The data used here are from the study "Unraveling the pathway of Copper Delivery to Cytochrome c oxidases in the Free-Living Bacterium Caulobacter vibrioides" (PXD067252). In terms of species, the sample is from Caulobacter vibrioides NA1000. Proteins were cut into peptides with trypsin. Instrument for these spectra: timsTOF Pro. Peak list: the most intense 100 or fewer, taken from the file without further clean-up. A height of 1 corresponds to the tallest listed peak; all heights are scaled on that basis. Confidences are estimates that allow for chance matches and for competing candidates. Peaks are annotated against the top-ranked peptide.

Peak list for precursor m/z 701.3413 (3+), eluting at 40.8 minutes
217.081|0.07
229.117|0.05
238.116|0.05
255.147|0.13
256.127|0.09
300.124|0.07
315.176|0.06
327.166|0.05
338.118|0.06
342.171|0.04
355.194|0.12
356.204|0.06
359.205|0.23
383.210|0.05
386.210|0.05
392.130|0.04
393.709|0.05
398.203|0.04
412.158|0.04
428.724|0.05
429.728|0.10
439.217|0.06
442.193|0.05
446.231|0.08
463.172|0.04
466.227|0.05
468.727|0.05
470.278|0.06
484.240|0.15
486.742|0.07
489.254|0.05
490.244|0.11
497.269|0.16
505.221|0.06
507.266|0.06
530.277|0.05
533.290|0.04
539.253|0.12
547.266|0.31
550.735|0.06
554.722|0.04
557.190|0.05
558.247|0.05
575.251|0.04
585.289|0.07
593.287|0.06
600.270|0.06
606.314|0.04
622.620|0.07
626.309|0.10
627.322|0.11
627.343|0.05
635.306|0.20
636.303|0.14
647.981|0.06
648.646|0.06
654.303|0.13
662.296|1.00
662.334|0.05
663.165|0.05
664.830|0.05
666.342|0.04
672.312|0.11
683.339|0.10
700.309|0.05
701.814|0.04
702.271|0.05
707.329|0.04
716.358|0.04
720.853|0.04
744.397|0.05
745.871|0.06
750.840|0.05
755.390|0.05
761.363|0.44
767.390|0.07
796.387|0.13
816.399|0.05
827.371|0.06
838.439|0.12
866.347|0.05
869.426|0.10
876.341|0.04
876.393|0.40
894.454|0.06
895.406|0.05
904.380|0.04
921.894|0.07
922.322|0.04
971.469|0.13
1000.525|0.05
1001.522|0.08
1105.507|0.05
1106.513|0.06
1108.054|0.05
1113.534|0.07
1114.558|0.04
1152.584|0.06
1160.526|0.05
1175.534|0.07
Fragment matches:
y3 +SPR	359.205
y4 +M	490.244
y5 +G	547.266
y6 +D	662.296
y7 +V	761.363
y8 +D	876.393
y11 +ADL	1175.534
b4	327.166
b5 +A	398.203
b6 +V	497.269
b7 +E	626.309
b12	1113.534
y2-NH3	255.147
y3-NH3	342.171
y9-H2O	971.469
b9-H2O	796.387
internal APS-H2O	238.116
internal APS	256.127
internal PSAVE	484.240
internal PSAVET	585.289
Proposed sequence: AAPSAVETSLADLDVDGMSPR (confidence 99%)
Share of listed intensity explained: 43% | Bonds covered: 12 of 20 | Protein match: DNA mismatch repair protein MutS (mutS, Q9AC54) | Protein's organism: Caulobacter vibrioides